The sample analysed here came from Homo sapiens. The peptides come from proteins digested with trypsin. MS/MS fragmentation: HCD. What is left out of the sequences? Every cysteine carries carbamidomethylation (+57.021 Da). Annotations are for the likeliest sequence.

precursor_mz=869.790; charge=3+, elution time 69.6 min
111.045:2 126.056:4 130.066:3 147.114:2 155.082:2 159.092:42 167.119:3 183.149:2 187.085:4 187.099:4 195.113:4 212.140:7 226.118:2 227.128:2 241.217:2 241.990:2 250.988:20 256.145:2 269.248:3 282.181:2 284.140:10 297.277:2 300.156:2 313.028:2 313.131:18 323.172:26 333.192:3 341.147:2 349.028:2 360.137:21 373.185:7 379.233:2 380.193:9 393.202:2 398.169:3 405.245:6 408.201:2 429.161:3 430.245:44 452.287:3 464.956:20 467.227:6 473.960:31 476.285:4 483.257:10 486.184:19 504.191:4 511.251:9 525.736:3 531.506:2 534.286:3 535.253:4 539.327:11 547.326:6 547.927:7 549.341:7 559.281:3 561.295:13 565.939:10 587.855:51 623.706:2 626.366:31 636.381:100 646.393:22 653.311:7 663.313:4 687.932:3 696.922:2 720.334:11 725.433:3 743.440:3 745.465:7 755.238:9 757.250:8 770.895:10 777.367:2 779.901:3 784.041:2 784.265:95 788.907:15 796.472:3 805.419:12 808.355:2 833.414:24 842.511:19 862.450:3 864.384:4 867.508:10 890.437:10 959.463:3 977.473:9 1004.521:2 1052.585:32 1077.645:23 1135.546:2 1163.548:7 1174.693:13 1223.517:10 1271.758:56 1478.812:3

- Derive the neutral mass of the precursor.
  2606.348 Da, obtained as 3 × (m/z − 1.00728).

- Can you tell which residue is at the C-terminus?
  Residue: lysine (K).

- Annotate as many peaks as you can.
  y12^2+ = 636.381, y12 = 1271.758, y11^2+ = 587.855, y3 = 430.245, Imm-W = 159.092, y20^2+ = 1052.585, y5 = 626.366, PPQ internal = 323.172, y10 = 1077.645, b2 = 360.137, b4-H2O = 486.184, y11 = 1174.693, y10^2+ = 539.327, PW internal = 284.140, b11 = 1223.517, y8 = 867.508, PDQGL internal = 511.251, GPPQ internal = 380.193, PPLAAV internal = 549.341, PPPLAA internal = 547.326, PPPLA internal = 476.285, PP internal = 195.113, b4 = 504.191, PPQPD internal = 535.253, PPQPDQ internal = 663.313, y7 = 796.472, PLAAV internal = 452.287, b3-H2O = 429.161, y2 = 333.192, y6 = 725.433, PDQG internal = 398.169, PP-CO internal = 167.119, PQ internal = 226.118, PPLA internal = 379.233, GP internal = 155.082, QPD internal = 341.147, y1 = 147.114, PW-CO internal = 256.145, PLA internal = 282.181

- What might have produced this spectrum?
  {"(+42.01)-MWSGPPQPDQGLPPPLAAVPVPWK": 0.99}

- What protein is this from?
  Guanine nucleotide exchange factor for Rab-3A (RAB3IL1, Q8TBN0), residues 1 to 24.

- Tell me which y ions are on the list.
  y1, y2, y3, y5, y6, y7, y8, y10, y11, y12 and y20.

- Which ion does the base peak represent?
  The ion at m/z 636.381 is y12^2+, corresponding to the last 12 residues (PPPLAAVPVPWK), charge 2+.